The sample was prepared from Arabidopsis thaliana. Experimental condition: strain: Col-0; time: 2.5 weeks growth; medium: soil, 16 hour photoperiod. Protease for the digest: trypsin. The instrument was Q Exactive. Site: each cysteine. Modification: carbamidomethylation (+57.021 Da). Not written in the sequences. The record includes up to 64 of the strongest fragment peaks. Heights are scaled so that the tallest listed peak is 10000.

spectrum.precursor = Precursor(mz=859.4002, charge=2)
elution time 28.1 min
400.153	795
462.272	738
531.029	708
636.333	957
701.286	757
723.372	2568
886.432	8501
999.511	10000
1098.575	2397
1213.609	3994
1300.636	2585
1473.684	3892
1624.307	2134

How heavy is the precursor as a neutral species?
It is 1716.786 Da, since (m/z − 1.00728) × 2 gives that value.

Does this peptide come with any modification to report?
Nope.

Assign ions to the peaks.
[(999.511, "y9+"), (886.432, "y8+"), (1213.609, "y11+"), (1300.636, "y12+"), (723.372, "y7+"), (1098.575, "y10+"), (636.333, "y6+"), (400.153, "b4-H2O+"), (701.286, "b7-H2O+"), (462.272, "y4+")]

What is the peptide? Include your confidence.
#1 ENSSSDVIYSSSSVTR (prob. 99%)

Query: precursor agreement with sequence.
The calculated m/z comes out at 859.3974, for an error of +3.3 ppm.

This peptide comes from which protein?
Lycopene beta/epsilon cyclase protein (LCYB, Q0WVA1), residues 290 to 305 (not unique: other genes encoding it, 5).

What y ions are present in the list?
y4, y6, y7, y8, y9, y10, y11 and y12.